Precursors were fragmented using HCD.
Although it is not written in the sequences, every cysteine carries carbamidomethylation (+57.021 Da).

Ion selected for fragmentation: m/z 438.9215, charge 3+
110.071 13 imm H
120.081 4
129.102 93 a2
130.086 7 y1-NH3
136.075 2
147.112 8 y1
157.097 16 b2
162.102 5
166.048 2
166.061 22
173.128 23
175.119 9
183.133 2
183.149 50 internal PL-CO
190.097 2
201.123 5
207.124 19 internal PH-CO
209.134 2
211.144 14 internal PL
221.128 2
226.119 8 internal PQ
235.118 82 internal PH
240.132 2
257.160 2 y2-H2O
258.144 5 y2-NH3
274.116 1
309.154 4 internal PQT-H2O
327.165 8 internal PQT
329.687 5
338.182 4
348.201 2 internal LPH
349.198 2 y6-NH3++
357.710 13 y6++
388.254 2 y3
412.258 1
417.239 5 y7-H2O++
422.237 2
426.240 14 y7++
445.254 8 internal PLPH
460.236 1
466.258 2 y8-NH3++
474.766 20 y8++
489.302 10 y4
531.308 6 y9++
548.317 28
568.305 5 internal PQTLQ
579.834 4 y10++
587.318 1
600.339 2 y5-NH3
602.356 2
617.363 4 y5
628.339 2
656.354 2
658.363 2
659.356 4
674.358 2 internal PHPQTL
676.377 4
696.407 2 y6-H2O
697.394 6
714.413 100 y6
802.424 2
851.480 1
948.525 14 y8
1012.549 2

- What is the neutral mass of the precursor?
  Result 1313.743 Da; calc: (m/z − 1.00728) × 3.

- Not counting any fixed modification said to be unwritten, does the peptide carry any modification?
  No, none.

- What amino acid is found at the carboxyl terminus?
  The residue is lysine (K).

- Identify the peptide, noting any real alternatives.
  GVPLPHPQTLQK
Probability correct: 99%

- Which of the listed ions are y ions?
  y1, y3, y4, y5, y6, y7, y8, y9 and y10.

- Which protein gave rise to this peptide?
  Brain-specific serine protease 4 (PRSS22, Q9GZN4), residues 186 to 197.

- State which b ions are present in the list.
  b2.

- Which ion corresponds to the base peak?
  Ion y6 is the peak at m/z 714.413: the last 6 residues (PQTLQK), charge 1+.